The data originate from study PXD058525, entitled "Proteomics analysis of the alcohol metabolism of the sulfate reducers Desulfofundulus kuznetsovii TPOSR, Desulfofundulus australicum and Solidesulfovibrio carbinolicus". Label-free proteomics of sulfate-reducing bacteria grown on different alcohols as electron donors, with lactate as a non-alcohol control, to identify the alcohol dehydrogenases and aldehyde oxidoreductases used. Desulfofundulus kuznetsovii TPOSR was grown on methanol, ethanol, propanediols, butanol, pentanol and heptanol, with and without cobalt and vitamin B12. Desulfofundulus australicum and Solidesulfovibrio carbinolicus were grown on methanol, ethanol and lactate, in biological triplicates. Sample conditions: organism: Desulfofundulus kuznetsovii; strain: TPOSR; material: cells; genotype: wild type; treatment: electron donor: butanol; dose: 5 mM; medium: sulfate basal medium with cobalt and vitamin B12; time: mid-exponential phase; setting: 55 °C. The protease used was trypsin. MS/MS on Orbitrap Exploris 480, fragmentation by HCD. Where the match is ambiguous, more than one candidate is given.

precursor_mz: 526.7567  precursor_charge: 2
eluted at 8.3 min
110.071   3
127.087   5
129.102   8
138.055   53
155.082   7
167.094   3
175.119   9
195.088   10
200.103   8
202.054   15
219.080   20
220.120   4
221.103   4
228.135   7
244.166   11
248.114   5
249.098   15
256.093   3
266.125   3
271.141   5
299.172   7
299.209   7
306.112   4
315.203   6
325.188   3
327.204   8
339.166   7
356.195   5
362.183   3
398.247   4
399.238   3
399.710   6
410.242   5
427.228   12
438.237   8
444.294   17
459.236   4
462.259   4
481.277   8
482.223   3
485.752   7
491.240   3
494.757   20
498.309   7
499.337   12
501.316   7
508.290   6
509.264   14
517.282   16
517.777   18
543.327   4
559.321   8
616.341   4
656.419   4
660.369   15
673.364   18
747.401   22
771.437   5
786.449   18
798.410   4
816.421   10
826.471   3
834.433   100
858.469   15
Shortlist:
1. AM[+15.9949]SSTDGLVR (0.99)
Modifications: oxidation on M2
Molecular formula: C41H73N13O17S
Calculated mass: 1051.4968 Da
Error: +1.9 ppm
Bond coverage: 7 of 9
Precursor neutral mass: 1051.499 Da
Termini: one end was not made by the enzyme
Annotation: 155.082 = b2-CH4SO; 175.119 = y1; 219.080 = b2; 306.112 = b3; 444.294 = y4; 459.236 = y9-CH4SO²⁺; 491.240 = y9²⁺; 494.757 = parent-CH4SO²⁺; 559.321 = y5; 660.369 = y6; 747.401 = y7; 816.421 = y8-H2O; 834.433 = y8